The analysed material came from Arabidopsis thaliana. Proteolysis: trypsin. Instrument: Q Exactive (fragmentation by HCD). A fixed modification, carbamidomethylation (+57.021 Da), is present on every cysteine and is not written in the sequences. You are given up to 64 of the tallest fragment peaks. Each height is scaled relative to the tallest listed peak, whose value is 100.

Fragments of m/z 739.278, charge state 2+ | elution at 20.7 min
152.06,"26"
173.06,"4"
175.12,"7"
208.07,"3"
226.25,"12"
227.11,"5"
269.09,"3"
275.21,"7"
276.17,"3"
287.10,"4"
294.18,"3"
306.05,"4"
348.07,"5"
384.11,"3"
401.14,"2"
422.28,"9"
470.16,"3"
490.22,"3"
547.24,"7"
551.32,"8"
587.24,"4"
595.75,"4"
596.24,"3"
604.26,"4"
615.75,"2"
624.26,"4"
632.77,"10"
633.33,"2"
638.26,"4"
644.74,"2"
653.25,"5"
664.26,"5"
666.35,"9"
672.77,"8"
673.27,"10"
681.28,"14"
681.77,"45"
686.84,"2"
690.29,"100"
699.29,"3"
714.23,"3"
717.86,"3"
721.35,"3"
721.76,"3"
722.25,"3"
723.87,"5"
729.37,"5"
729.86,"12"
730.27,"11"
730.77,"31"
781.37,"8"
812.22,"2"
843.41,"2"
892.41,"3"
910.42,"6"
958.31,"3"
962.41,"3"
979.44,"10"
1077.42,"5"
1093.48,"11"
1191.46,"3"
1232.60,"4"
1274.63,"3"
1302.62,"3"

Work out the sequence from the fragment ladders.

Since the precursor at m/z 739.278 has charge 2+, its neutral mass is 1476.541 Da.

y series, C-terminal end first, starting from the mass of water plus a proton (19.018):
y2 275.21: +256.19 = possibly K + K
y3 422.28: +147.07 = F
y4 551.32: +129.04 = E
y5 666.35: +115.03 = D
y6 781.37: +115.02 = D
y7 910.42: +129.05 = E
y8 1077.42: +167.00 = S(+79.97)
y9 1191.46: +114.04 = N
Beyond the last y ion, up to the whole peptide (MH+): 286.09 = an unresolved gap

b series, read from the N-terminus, starting from a proton (1.007):
b2 173.06: +172.05 = a gap that could be D + G
b3 287.10: +114.04 = N
b4 401.14: +114.04 = N
b? 812.22: +411.08 = an unresolved gap

From these steps alone: <gap 172.05>NNS(+79.97)EDDEF<gap 256.19>.

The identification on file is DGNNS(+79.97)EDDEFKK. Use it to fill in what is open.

172.05 = DG (calculated 172.048)
256.19 = KK (calculated 256.190)
The whole peptide comes to 1476.541 Da, against 1476.541 measured.

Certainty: 99%
Peak labels:
y2 +KK: 275.21
y3 +F: 422.28
y4 +E: 551.32
y5 +D: 666.35
y6 +D: 781.37
y7 +E: 910.42
y8 +S(+79.97): 1077.42
y9 +N: 1191.46
y9^2: 596.24
y10^2 +N: 653.25
y11^2 +G: 681.77
b2 +DG: 173.06
b3 +N: 287.10
b4 +N: 401.14
b7 +S(+79.97)ED: 812.22
y7-H2O: 892.41
y8-H3PO4: 979.44
y8-H3PO4^2: 490.22
y9-H3PO4: 1093.48
y9-H3PO4^2: 547.24
y9-H2O^2: 587.24
y10-H3PO4^2: 604.26
y10-NH3^2: 644.74
y11-H3PO4^2: 632.77
y11-H2O^2: 672.77
b3-H2O: 269.09
b4-NH3: 384.11
b5-H3PO4: 470.16
b7-H3PO4: 714.23
b9-H3PO4: 958.31
parent-H3PO4^2: 690.29
parent-H2O^2: 730.27
parent-NH3^2: 730.77
FK internal: 276.17